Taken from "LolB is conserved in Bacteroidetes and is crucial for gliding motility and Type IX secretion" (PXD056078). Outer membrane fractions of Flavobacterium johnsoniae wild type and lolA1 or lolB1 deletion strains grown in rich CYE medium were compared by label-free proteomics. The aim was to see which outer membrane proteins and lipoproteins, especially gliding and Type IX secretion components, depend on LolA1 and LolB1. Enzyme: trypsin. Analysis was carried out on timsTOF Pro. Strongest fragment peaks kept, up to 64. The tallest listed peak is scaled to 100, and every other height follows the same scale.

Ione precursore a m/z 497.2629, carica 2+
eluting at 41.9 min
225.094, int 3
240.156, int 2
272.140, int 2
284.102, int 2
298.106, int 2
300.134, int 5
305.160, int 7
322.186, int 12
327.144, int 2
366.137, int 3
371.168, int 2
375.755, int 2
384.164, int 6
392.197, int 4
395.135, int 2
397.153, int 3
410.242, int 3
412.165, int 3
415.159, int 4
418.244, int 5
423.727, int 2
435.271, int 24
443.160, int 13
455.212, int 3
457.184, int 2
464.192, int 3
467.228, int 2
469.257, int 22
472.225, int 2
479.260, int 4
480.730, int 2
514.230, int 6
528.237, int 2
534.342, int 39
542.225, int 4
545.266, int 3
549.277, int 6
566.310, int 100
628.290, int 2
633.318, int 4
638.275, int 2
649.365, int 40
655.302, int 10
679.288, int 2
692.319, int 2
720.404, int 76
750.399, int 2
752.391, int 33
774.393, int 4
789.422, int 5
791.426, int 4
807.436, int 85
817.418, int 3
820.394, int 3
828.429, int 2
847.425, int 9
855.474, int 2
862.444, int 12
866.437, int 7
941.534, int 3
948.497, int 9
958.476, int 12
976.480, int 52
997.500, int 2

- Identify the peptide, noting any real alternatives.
  1. WSADVLFR (99%)

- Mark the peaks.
  305.160 = y2-NH3; 322.186 = y2; 327.144 = b3-H2O; 418.244 = y3-NH3; 435.271 = y3; 534.342 = y4; 649.365 = y5; 720.404 = y6; 789.422 = y7-H2O; 807.436 = y7

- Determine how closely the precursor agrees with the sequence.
  Calculation gives m/z 497.2613, hence an error of +3.3 ppm.

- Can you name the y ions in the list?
  y2, y3, y4, y5, y6 and y7.

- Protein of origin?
  Phosphatidylcholine 1-acylhydrolase (SAMN05444388_10277, A0A1M5IGF8), residues 203 to 210.

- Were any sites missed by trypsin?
  The peptide contains none.